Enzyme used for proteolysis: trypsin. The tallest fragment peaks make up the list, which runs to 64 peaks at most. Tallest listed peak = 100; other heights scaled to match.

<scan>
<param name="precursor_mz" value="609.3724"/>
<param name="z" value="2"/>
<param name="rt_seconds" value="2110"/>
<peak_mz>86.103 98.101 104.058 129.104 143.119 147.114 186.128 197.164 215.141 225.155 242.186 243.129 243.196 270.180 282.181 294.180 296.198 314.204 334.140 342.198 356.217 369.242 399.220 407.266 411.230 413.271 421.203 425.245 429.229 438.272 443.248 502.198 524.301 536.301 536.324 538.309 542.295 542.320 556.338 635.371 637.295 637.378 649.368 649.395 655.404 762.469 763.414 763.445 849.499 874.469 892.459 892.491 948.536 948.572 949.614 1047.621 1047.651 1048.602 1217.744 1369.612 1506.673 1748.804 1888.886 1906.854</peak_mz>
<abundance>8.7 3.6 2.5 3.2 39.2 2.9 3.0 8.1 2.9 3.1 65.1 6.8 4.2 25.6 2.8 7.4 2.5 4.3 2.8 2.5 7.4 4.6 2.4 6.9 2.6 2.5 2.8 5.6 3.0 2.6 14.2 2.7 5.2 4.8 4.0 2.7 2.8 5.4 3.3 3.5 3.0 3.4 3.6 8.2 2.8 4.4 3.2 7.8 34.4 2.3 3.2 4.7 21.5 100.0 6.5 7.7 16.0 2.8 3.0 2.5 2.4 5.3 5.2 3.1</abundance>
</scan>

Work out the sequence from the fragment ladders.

Since the precursor at m/z 609.3724 has charge 2+, its neutral mass is 1216.730 Da.

With water plus a proton (19.018) as the starting point, the y ladder from the C-terminus reads:
y1 147.114: +128.096 = K
y2 294.180: +147.066 = F
y3 407.266: +113.086 = L/I
y4 536.301: +129.035 = E
y5 649.395: +113.094 = L/I
y6 762.469: +113.074 = L/I
y7 849.499: +87.030 = S
y8 948.572: +99.073 = V
y9 1047.651: +99.079 = V
Beyond the last y ion, up to the whole peptide (MH+): 170.09 = L/I with the terminal +57.02

b ions: N-terminus first, starting mass one proton (1.007):
b2 270.180: +269.173 = a gap consistent with L/I + R
b3 369.242: +99.062 = V

Answer: the peptide is [Carbamidomethyl]-IVVSILEIFK, with calculated mass 1216.743 Da. The ladders do not distinguish L from I.

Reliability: probable
Ion assignments: 143.119 a1, 147.114 y1, 242.186 a2, 270.180 b2, 294.180 y2, 314.204 SIL internal, 356.217 ILE internal, 369.242 b3, 407.266 y3, 413.271 VSIL internal, 438.272 b4-H2O, 443.248 SILE internal, 536.301 y4, 649.395 y5, 762.469 y6, 849.499 y7, 948.572 y8, 1047.651 y9, 1217.744 precursor